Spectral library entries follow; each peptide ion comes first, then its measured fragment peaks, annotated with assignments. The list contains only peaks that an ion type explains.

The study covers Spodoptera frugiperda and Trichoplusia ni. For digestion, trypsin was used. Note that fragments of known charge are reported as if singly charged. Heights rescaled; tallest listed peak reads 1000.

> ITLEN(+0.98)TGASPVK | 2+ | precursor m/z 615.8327
129.103 ... 311 y1-H2O
130.086 ... 157 y1-NH3
147.113 ... 346 y1
185.092 ... 29 internal SP
187.144 ... 1000 a2
197.129 ... 537 b2-H2O
215.139 ... 753 b2
243.134 ... 152 internal LE
246.181 ... 48 y2
310.213 ... 180 b3-H2O
343.234 ... 578 y3
344.182 ... 37 internal TLE
430.266 ... 268 y4
501.304 ... 52 y5
558.326 ... 190 y6
659.373 ... 402 y7
756.389 ... 105 y8-H2O
774.396 ... 624 y8
885.431 ... 141 y9-H2O
903.442 ... 385 y9
998.518 ... 33 y10-H2O
1016.526 ... 285 y10
1117.573 ... 138 y11
Match confidence: very high, 99%

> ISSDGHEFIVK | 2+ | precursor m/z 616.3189
110.072 ... 669 immonium H
120.081 ... 218 immonium F
129.102 ... 876 y1-H2O
130.086 ... 687 y1-NH3
147.113 ... 1000 y1
173.129 ... 559 a2
183.113 ... 178 b2-H2O
201.123 ... 390 b2
228.170 ... 70 y2-H2O
246.181 ... 376 y2
324.130 ... 72 internal GHE
415.238 ... 96 y7++
506.336 ... 141 y4
635.380 ... 125 y5
726.308 ... 138 b7
772.437 ... 163 y6
829.461 ... 196 y7
845.380 ... 218 a8
855.364 ... 106 b8-H2O
873.373 ... 572 b8
944.487 ... 112 y8
958.469 ... 70 a9
986.458 ... 159 b9
1031.518 ... 362 y9
1100.544 ... 103 y10-H2O
1118.547 ... 641 y10
Match confidence: very high, 99%